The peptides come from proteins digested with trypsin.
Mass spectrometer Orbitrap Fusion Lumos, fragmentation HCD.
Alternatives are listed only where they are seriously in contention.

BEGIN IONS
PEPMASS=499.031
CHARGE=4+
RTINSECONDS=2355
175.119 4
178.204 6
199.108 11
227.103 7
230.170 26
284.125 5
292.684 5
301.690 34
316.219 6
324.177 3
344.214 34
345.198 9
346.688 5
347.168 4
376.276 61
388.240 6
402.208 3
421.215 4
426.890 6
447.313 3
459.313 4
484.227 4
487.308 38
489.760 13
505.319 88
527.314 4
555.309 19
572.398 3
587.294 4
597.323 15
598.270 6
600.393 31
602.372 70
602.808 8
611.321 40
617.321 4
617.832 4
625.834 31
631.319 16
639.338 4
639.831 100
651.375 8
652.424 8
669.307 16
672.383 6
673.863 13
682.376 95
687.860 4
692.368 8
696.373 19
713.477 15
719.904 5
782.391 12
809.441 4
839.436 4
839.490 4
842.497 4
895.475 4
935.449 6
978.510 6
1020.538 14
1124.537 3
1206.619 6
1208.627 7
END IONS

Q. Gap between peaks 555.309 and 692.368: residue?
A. With a residue mass of 137.059, histidine (H) matches the gap of 137.059.

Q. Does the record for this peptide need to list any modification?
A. Yes, the following: a TMT 6/10/11-plex tag on the N-terminus and a TMT 6/10/11-plex tag on K13.

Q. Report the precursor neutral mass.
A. Multiplying (m/z − 1.00728) by 4 gives a neutral mass of 1992.095 Da.

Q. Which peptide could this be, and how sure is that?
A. [+229.1629]-NPNHFRPEGLPEK[+229.1629]
ID confidence: high, 99%
Other candidates: none

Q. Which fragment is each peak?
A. 639.831 b9++ | 505.319 y2 | 602.372 y3 | 376.276 y1 | 611.321 b8++ | 487.308 y2-H2O | 344.214 b1 | 301.690 y3++ | 230.170 tag ion | 555.309 b3 | 696.373 b10++ | 631.319 b9-NH3++ | 489.760 b6-NH3++ | 199.108 PE-CO internal | 602.808 b8-NH3++ | 651.375 y9++ | 692.368 b4 | 227.103 PE internal | 316.219 a1 | 426.890 b9+++ | 978.510 b6-NH3 | 346.688 b4++ | 284.125 PEG internal | 292.684 y3-H2O++ | 719.904 y10++ | 687.860 b10-NH3++ | 527.314 a3 | 839.436 b5
Another precursor seems to contribute: [+229.1629]-GTVIIIANHGDR [z=3] - 175.119 y1 | 347.168 y3 | 388.240 b2 | 484.227 y4 | 598.270 y5 | 600.393 b4 | 669.307 y6 | 713.477 b5 | 782.391 y7 | 895.475 y8